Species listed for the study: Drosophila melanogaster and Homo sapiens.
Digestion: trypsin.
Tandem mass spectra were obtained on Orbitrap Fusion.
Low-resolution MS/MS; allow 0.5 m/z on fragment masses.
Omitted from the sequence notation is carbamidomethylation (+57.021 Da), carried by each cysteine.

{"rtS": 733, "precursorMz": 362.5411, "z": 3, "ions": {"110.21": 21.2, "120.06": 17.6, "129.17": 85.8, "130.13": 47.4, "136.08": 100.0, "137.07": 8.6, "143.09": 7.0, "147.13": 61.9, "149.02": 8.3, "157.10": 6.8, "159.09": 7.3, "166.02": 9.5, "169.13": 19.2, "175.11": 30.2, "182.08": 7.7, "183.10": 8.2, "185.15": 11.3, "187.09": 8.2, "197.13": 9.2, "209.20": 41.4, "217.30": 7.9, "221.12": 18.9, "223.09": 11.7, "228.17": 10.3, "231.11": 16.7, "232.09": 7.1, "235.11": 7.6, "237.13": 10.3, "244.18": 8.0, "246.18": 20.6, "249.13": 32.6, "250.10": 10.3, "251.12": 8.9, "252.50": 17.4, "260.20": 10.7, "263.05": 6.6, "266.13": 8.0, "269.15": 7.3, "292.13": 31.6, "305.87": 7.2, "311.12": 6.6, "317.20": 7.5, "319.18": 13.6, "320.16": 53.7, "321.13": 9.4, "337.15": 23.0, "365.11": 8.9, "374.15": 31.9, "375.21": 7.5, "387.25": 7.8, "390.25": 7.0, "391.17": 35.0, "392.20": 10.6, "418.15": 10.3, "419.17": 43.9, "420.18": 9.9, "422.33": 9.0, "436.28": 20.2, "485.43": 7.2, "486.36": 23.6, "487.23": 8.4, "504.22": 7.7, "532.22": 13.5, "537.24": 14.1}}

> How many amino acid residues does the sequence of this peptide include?
Its length is 10 residues.

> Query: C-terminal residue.
The residue is lysine (K).

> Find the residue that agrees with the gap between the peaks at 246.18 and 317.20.
Peak-to-peak difference 71.02; matches alanine (A), residue mass 71.04.

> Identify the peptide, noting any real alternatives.
QAHVIYGAVK, confident, 99%

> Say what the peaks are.
  147.13 y1
  246.18 y2
  317.20 y3
  159.09 y3 2+
  374.15 y4
  537.24 y5
  269.15 y5 2+
  337.15 b3
  169.13 b3 2+
  436.28 b4
  129.17 y1-H2O
  228.17 y2-H2O
  182.08 b2-H2O
  183.10 b2-NH3
  319.18 b3-H2O
  419.17 b4-NH3
  320.16 y9 3+ or b3-NH3
  110.21 Imm-H
  136.08 Imm-Y
  420.18 b4-NH3 13C

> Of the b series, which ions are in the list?
b3 and b4.

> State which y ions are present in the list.
y1, y2, y3, y4 and y5.